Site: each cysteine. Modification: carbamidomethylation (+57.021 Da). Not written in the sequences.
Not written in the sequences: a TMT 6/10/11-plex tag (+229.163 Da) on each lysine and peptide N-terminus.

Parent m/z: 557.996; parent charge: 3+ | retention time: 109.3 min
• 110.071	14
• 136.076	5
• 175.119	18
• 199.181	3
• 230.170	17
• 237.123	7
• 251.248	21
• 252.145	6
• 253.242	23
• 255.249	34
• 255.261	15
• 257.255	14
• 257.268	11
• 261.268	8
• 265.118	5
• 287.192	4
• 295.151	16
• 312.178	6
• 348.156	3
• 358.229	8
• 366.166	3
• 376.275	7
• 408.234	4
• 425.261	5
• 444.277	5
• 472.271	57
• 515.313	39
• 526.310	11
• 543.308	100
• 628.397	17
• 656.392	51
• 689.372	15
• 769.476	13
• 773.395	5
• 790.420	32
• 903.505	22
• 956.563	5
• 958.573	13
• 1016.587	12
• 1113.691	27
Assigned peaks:
y(1) +R 175.119
y(2) +H 312.178
y(3) +L 425.261
y(4) +T 526.310
y(5) +Y 689.372
y(6) +T 790.420
y(7) +I 903.505
y(8) +I 1016.587
b(1) +G 287.192
b(2) +A 358.229
b(3) +N 472.271
b(4) +A 543.308
b(5) +I 656.392
b(6) +I 769.476
y(2)-NH3 295.151
y(3)-NH3 408.234
y(6)-NH3 773.395
a(3) 444.277
a(4) 515.313
a(5) 628.397
internal TY-CO 237.123
internal TY 265.118
internal TYT-H2O 348.156
internal TYT 366.166
H immonium 110.071
Y immonium 136.076
tag ion 230.170
Rank 1: GANAIIITYTLHR
Estimated probability: 0.99
Molecular formula: C73[13C]4H127N20[15N]O20
Calculated mass: 1670.9671 Da
Cleavages seen: 12 of 12
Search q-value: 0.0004
Protein: Cytochrome P450 4V2 (A0A3Q2E6G6)
Residues: 405-417
Species: Cyprinodon variegatus
Measured neutral mass: 1670.966 Da

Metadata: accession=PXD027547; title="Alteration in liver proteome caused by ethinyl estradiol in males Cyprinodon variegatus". Origin (species): Cyprinodon variegatus. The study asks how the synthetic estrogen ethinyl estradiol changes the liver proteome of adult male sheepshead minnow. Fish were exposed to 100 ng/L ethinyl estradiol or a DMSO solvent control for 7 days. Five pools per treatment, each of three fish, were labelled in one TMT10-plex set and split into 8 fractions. Sample conditions: run type: fraction series; material: liver; sex: male; TMT mix: 5 ethinyl estradiol 100 ng/L pools and 5 solvent control (DMSO) pools; time: 7 days exposure. enzyme=trypsin. Instrument = LTQ Orbitrap Elite.